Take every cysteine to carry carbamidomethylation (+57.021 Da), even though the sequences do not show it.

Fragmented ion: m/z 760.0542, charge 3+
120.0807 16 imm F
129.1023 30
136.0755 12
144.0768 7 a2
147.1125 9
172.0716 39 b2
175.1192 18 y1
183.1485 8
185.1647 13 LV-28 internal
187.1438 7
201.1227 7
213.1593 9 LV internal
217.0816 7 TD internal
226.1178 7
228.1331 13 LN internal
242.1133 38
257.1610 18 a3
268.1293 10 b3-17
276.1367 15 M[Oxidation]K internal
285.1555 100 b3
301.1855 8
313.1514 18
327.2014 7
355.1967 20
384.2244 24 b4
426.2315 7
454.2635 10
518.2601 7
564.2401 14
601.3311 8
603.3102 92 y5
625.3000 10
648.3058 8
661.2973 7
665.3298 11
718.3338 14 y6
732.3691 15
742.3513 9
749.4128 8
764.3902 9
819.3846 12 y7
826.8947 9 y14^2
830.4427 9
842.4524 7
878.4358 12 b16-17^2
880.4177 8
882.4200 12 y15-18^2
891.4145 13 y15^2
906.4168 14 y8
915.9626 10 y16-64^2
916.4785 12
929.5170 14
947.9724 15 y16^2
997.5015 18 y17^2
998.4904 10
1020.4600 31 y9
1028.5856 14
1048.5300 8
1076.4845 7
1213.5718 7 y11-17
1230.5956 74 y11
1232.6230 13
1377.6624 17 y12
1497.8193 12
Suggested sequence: NGLVIEM[Oxidation]KFPLNSTDPTTER
Estimated confidence: 0.99
Alternative assignments: none
Mods: oxidation on M7 | Molecular formula: C98H160N26O34S | Calculated monoisotopic mass: 2277.1311 Da | Mass error: +4.2 ppm | Matched intensity: 61% | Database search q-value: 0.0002 | Organism: Stylophora pistillata | Precursor neutral mass: 2277.141 Da | Stretches of unproven order: N1-G2, M7-K8, P10-L11, P16-E19

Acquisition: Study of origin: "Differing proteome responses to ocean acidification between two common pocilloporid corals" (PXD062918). Derived from Stylophora pistillata. Conditions of this sample: material: whole body tissue; treatment: seawater pCO2 ~940 ppm; time: 62 days; medium: seawater at 28 C; method: Q Exactive HF, label-free. Protease: trypsin. Fragmentation = HCD.